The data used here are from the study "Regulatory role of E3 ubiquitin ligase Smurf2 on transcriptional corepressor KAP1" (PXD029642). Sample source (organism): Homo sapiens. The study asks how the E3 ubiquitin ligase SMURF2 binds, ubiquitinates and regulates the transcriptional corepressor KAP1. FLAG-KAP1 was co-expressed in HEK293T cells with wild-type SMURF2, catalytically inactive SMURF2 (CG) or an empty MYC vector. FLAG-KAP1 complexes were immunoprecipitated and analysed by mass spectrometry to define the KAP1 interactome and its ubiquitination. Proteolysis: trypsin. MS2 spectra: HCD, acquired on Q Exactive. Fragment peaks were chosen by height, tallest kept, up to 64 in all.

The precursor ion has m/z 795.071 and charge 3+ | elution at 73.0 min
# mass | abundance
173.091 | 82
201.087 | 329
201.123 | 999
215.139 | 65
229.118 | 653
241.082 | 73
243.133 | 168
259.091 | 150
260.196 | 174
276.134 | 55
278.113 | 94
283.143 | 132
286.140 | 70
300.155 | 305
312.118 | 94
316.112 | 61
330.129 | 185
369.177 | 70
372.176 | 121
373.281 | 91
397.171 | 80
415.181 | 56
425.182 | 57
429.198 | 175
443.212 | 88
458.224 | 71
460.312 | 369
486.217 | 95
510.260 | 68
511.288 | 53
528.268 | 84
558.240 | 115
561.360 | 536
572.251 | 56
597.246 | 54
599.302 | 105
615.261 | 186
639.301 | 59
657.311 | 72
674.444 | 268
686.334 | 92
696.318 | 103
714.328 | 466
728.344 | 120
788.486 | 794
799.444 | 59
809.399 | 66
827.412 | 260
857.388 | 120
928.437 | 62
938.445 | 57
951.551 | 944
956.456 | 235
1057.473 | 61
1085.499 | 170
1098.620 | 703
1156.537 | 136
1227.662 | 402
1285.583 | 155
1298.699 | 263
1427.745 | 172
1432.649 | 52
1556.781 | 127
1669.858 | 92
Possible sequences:
  DLAEEGVLEEAEFYNITSLIK	99%
Monoisotopic mass: 2382.1842 Da | Source protein: BTB/POZ domain-containing protein KCTD5 (KCTD5, Q9NXV2) | Protein positions: 116-136 | Residues whose order the peaks leave open: D1-L2, I20-K21
Ion assignments: 173.091 internal AE-CO, 201.087 internal AE, 201.123 a(2), 215.139 internal IT, 229.118 b(2), 241.082 internal EE-H2O, 243.133 internal LE, 259.091 internal EE, 260.196 y(2), 278.113 internal YN, 286.140 internal EGV, 300.155 b(3), 312.118 internal AEE-H2O, 316.112 internal EEG, 330.129 internal AEE, 372.176 internal LEE, 373.281 y(3), 415.181 internal EEGV, 425.182 internal FYN, 429.198 b(4), 443.212 internal LAEE, 460.312 y(4), 558.240 b(5), 561.360 y(5), 597.246 b(6)-H2O, 615.261 b(6), 674.444 y(6), 686.334 a(7), 696.318 b(7)-H2O, 714.328 b(7), 788.486 y(7), 809.399 b(8)-H2O, 827.412 b(8), 938.445 b(9)-H2O, 951.551 y(8), 956.456 b(9), 1085.499 b(10), 1098.620 y(9), 1156.537 b(11), 1227.662 y(10), 1285.583 b(12), 1298.699 y(11), 1427.745 y(12), 1432.649 b(13), 1556.781 y(13), 1669.858 y(14)